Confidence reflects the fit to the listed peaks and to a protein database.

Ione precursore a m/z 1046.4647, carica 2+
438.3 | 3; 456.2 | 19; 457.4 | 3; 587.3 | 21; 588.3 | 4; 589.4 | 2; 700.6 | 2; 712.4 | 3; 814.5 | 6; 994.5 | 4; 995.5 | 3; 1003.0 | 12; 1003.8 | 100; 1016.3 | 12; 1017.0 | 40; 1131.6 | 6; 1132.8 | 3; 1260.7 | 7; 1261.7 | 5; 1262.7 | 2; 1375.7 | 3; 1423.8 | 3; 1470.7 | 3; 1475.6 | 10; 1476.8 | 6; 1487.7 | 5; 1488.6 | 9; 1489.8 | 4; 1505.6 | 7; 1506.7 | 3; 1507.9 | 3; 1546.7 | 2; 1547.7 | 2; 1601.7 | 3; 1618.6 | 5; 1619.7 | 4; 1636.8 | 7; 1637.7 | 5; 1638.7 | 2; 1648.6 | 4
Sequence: EDSLTASQEDSDNIMPSPR
P(correct): 99%
Close rivals: none found
Elemental formula: C83H134N24O37S
Theoretical neutral mass: 2090.9062 Da
Mass error: +4.1 ppm
Cleavages seen: 7 of 18
Order not shown by the fragments: E1-T5, S7-E9, S11-N13, P16-R19
Explained peaks:
  438.3 y4-H2O
  456.2 y4
  457.4 y4 13C
  587.3 y5
  588.3 y5 13C
  700.6 y6
  1017.0 y9
  1131.6 y10
  1132.8 y10 13C
  1375.7 b13-NH3
  1475.6 y13
  1476.8 y13 13C
  1487.7 b14-H2O
  1488.6 b14-NH3
  1505.6 b14
  1506.7 b14 13C
  1546.7 y14
  1547.7 y14 13C
  1618.6 b15-H2O
  1636.8 b15
  1637.7 b15 13C

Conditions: The study's record names Triticum aestivum and [Pennisetum] glaucum subsp. monodii. Sample conditions: extract: total protein, SDS-PAGE pre-fractionated, in-gel tryptic digest. Enzyme: trypsin. The measurements used LTQ Orbitrap Elite as the mass spectrometer and CID for fragmentation. Fragments were measured at unit resolution, so match them within 0.5 m/z.